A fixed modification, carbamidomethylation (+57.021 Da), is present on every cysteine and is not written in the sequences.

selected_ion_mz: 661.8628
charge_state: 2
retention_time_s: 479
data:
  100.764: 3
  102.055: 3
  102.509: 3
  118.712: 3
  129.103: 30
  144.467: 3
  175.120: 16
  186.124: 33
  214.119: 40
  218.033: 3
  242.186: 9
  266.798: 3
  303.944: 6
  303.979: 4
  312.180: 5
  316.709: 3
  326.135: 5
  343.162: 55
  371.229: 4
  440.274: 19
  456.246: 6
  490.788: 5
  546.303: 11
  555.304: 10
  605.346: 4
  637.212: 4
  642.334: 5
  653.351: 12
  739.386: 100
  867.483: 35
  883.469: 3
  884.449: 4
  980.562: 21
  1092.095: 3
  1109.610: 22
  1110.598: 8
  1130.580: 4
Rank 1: NVEIKPSDKHR
Match confidence: 99%
Could also be: -
Modified residues: none; Elemental formula: C56H95N19O18; Monoisotopic mass: 1321.7102 Da; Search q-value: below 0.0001; Source protein: Titin (Ttn, A2ASS6); Protein positions: 2837-2847; Protein's organism: Mus musculus; Observed mass: 1321.711 Da
Identified fragments:
739.39 → y6
343.16 → b3
214.12 → b2
867.48 → y7
186.12 → a2
1109.61 → y9
980.56 → y8
440.27 → y3
175.12 → y1
653.35 → precursor-NH3²⁺
546.30 → y9-H2O²⁺
555.30 → y4
242.19 → internal IK
456.25 → b4
490.79 → y8²⁺
642.33 → y5
312.18 → y2
326.14 → b3-NH3
371.23 → internal EIK
102.06 → E immonium

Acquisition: The biological source of the sample is Mus musculus. Enzymatic digestion was performed using trypsin. Fragmentation by HCD; spectra measured on Q Exactive HF.